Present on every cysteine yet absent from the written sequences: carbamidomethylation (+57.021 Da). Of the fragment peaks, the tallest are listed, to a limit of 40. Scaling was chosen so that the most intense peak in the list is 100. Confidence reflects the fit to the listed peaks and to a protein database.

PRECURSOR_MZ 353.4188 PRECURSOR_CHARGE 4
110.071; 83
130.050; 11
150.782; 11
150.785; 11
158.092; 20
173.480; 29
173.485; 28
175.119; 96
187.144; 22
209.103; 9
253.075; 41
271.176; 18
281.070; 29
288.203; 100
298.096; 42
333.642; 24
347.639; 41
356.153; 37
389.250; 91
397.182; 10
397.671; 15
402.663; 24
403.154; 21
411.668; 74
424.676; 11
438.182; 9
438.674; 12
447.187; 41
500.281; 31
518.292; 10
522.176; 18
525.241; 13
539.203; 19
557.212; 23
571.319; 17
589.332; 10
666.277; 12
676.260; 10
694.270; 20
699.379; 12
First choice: CHTSAHQAETLR - 99%
Modified residues: only the fixed ones | Chemical formula: C56H91N21O20S | Matched intensity: 74% | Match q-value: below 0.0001 | Source protein: phenylalanine--tRNA ligase (CHLRE_02g079600v5, A0A2K3E0H7) | Protein's organism: Chlamydomonas reinhardtii | Neutral mass: 1409.646 Da
Annotated peaks: 110.07 -> H immonium; 158.09 -> y1-NH3; 175.12 -> y1; 209.10 -> int AH; 271.18 -> y2-NH3; 288.20 -> y2; 298.10 -> b2; 347.64 -> b6 2+; 389.25 -> y3; 397.18 -> int HTSA; 402.66 -> b7-H2O 2+; 403.15 -> b7-NH3 2+; 411.67 -> b7 2+; 438.18 -> b8-H2O 2+; 438.67 -> b8-NH3 2+; 447.19 -> b8 2+; 500.28 -> y4-H2O; 518.29 -> y4; 539.20 -> b5-H2O; 557.21 -> b5; 571.32 -> y5-H2O; 589.33 -> y5; 666.28 -> a6; 676.26 -> b6-H2O; 694.27 -> b6; 699.38 -> y6-H2O

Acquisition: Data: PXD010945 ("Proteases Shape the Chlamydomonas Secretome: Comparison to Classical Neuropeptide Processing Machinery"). The sample analysed here came from Chlamydomonas reinhardtii. Sample details: material: soluble secretome of mating gametes; extract: SDS-PAGE gel slice, tryptic digest. Protease for the digest: trypsin. Peptides were fragmented with HCD and the spectra were recorded on Orbitrap Fusion.